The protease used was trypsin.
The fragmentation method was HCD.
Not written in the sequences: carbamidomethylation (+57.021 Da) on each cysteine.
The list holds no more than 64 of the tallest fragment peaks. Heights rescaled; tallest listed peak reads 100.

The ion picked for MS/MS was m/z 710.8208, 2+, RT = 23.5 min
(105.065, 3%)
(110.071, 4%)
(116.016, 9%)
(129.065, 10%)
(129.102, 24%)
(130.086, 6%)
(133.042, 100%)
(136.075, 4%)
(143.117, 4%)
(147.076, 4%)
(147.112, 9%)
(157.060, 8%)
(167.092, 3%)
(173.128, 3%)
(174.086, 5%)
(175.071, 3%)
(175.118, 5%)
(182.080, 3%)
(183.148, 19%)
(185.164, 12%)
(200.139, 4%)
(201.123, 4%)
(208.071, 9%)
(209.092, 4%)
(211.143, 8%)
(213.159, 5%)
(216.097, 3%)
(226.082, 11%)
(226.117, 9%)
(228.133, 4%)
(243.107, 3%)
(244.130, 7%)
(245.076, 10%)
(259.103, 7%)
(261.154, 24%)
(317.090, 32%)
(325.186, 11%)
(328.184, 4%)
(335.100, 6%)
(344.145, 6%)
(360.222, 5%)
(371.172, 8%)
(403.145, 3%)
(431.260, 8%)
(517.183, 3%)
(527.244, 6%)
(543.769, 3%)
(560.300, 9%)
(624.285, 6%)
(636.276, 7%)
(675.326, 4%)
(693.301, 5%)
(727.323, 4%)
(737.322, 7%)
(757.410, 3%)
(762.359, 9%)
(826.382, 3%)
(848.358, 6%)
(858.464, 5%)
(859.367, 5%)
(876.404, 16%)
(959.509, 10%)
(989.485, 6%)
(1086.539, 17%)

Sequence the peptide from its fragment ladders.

Precursor m/z 710.8208, charge 2+, neutral mass 1419.627 Da.

y ladder, starting at 19.018 for water plus a proton, read from the C-terminus:
y1 147.112: +128.094 = K
y2 261.154: +114.042 = N
y3 360.222: +99.068 = V
y4 431.260: +71.038 = A
y5 560.300: +129.040 = E
y6 675.326: +115.026 = D
y7 762.359: +87.033 = S
y8 876.404: +114.045 = N
y9 989.485: +113.081 = L/I
y10 1086.539: +97.054 = P
From the last y ion to the intact peptide (MH+): 334.10 = a gap, left open

The b series goes from the N-terminus, and its starting value is a proton (1.007):
b2 175.071: +174.064 = tentatively S + S
b3 335.100: +160.029 = C(+57.02)

Result: [174.064]CPLNSDEAVNK, incomplete where a mass is shown. L is written for L/I.

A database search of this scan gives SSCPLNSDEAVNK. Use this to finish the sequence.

SS weighs 174.064, for the gap of 174.064.
Total: 1419.630 Da calculated, 1419.627 Da from the precursor.

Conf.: near certain, 99%
Fragment annotation: y1-H2O at 129.102 | y1-NH3 at 130.086 | Imm-C(cam) at 133.042 | a2 at 147.076 | y1 at 147.112 | b2-H2O at 157.060 | b2 at 175.071 | y2-NH3 at 244.130 | y2 at 261.154 | b3-H2O at 317.090 | int. PLN at 325.186 | b3 at 335.100 | y3 at 360.222 | int. CPL at 371.172 | int. SDEA at 403.145 | y4 at 431.260 | int. PLNSD at 527.244 | y10++ at 543.769 | y5 at 560.300 | y6 at 675.326 | y7 at 762.359 | y8 at 876.404 | y9 at 989.485 | y10 at 1086.539